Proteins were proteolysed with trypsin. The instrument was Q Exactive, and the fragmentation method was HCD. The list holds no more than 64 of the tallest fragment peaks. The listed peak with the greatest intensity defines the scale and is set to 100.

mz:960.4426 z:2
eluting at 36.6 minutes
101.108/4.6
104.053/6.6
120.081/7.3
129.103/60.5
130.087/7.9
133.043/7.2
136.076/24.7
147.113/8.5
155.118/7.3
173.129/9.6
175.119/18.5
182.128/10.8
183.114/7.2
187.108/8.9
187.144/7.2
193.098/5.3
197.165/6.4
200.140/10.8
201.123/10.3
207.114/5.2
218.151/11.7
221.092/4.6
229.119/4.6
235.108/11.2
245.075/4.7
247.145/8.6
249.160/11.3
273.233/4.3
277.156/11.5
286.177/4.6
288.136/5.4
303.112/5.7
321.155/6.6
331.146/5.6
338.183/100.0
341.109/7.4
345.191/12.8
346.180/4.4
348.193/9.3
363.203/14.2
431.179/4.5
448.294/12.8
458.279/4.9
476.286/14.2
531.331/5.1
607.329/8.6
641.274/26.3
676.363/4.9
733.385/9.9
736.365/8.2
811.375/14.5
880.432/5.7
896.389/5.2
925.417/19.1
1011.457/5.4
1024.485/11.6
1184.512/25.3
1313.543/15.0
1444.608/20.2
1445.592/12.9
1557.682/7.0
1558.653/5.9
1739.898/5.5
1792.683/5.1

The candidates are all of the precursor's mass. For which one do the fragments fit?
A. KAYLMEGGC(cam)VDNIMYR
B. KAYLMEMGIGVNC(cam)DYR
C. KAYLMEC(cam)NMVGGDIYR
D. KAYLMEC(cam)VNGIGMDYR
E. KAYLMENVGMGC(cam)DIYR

Answer: D
Matches (b and y ions) = 13 for A, 12 for B, 13 for C, 16 for D and 12 for E.

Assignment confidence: 0.99
Peak annotations: y1 = 175.119; y2 = 338.183; y5 = 641.274; y7 = 811.375; y8 = 925.417; y9 = 1024.485; y10 = 1184.512; y11 = 1313.543; y12 = 1444.608; y13 = 1557.682; b2 = 200.140; b3 = 363.203; b4 = 476.286; b5 = 607.329; b6 = 736.365; b7 = 896.389; y2-NH3 = 321.155; b2-H2O = 182.128; b2-NH3 = 183.114; b3-H2O = 345.191; b3-NH3 = 346.180; b4-H2O = 458.279; a1 = 101.108; a4 = 448.294; int AY-CO = 207.114; int AY = 235.108; int YL-CO = 249.160; int YL = 277.156; int AYL = 348.193; imm M = 104.053; imm C(cam) = 133.043; imm Y = 136.076